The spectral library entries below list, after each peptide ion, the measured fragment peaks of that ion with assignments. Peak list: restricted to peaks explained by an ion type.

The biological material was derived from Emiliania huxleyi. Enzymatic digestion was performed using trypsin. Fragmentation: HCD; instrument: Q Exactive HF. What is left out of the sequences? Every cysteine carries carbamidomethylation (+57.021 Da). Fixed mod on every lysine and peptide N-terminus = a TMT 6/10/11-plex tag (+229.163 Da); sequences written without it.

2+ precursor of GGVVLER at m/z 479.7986
102.06 (398) Imm-E
112.09 (889) Imm-R-NH3
157.11 (452) y1-H2O
158.09 (2189) y1-NH3
175.12 (10000) y1
185.17 (218) int VL-CO
199.14 (264) int VV
213.16 (301) int VL
215.14 (468) int LE-CO
230.17 (4761) whole tag
243.13 (553) int LE
286.15 (551) y2-H2O
287.14 (602) y2-NH3
304.16 (300) y2
316.22 (648) a2
344.21 (3550) b2
400.22 (521) y3-NH3
415.29 (1947) a3
417.25 (312) y3
443.28 (6255) b3
471.29 (204) p-NH3 2+
514.36 (472) a4
516.31 (555) y4
542.35 (4668) b4
615.38 (414) y5
627.44 (198) a5
655.43 (1394) b5
784.48 (294) b6
ID confidence: 0.95